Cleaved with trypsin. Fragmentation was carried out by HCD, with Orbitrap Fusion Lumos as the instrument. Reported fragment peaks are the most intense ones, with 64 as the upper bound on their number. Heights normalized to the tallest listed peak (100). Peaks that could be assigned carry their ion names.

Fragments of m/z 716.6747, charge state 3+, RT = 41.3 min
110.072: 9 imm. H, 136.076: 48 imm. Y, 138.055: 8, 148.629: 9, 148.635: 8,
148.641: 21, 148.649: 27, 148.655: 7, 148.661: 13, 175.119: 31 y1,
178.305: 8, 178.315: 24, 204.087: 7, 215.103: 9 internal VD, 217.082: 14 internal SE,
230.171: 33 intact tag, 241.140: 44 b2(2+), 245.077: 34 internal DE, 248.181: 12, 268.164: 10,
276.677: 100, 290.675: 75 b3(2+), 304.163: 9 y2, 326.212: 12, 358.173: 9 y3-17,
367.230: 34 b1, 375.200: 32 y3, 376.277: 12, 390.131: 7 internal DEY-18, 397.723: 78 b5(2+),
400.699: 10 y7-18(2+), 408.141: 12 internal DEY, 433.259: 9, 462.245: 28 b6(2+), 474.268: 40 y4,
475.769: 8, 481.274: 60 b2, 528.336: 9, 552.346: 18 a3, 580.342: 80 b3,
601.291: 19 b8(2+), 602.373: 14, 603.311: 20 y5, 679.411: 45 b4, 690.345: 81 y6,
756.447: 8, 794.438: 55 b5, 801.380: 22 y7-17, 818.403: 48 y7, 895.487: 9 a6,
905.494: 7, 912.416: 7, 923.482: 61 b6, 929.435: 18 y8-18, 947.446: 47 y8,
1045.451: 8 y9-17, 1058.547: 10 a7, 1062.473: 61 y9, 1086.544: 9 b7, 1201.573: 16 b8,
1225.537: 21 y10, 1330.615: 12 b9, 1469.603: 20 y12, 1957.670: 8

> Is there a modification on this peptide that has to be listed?
Yes, this peptide carries a TMT 6/10/11-plex tag on the N-terminus.

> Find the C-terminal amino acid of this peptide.
R (arginine).

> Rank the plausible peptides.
{"(+229.16)-HNVVDEYDEQSEVAER": "99%"}

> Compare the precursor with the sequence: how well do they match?
The calculated value is m/z 716.6729, and the resulting error is +2.5 ppm.

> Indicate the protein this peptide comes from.
Thioredoxin-like 4, chloroplastic (At1g07700, Q9C5C5), residues 148 to 163; the same sequence is also encoded elsewhere (other genes: 2).

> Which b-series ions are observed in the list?
b1, b2, b3, b4, b5, b6, b7, b8 and b9.